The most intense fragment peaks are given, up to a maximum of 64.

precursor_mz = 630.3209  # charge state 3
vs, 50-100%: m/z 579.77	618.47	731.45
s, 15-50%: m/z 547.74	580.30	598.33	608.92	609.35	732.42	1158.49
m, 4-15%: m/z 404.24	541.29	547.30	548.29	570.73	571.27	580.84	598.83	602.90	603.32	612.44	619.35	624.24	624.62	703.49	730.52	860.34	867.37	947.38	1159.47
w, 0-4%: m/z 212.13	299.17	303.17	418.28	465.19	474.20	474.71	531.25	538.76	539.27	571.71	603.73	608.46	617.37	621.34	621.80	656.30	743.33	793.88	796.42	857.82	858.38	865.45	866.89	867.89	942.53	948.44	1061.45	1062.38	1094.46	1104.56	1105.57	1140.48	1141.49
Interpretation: (tmtpro)-LEAIPNSGM(ox)DHTQR, probability 99%
Modifications: a TMTpro tag on the N-terminus and oxidation on M9 | Matched intensity: 59% | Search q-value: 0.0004 | Measured neutral mass: 1887.941 Da
Fragment ions: 731.45 -> b4, 579.77 -> y10²⁺, 618.47 -> b3, 732.42 -> b4 isotope, 1158.49 -> y10, 570.73 -> y10-H2O²⁺, 619.35 -> b3 isotope, 1159.47 -> y10 isotope, 547.30 -> b2, 541.29 -> y4, 860.34 -> y7, 947.38 -> y8, 703.49 -> a4, 404.24 -> y3, 743.33 -> b11²⁺, 474.20 -> y8²⁺, 1061.45 -> y9, 418.28 -> b1, 656.30 -> y5, 617.37 -> b9²⁺, 1141.49 -> y10-NH3, 1062.38 -> y9 isotope, 1140.48 -> y10-H2O, 793.88 -> b12²⁺, 303.17 -> y2, 531.25 -> y9²⁺, 948.44 -> y8 isotope, 942.53 -> b6

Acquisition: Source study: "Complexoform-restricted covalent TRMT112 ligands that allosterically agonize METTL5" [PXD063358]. Biological source: Homo sapiens. Recorded for this sample: strain: Ramos; material: cells; extract: streptavidin enrichment of probe-labelled proteins (protein-directed ABPP); method: TMT multiplex, MS3, Orbitrap; multiplexed conditions: DMSO or competitors FWG-1A, FWG-1B, FWG-2A, FWG-2B (50 µM, 3 h) followed by alkyne probes FWG-3A, FWG-3B, FWG-4A, FWG-4B (10 µM, 1 h); fraction: 05. Protease: trypsin. For these spectra the fragmentation method was CID. Low-resolution MS/MS; allow 0.5 m/z on fragment masses.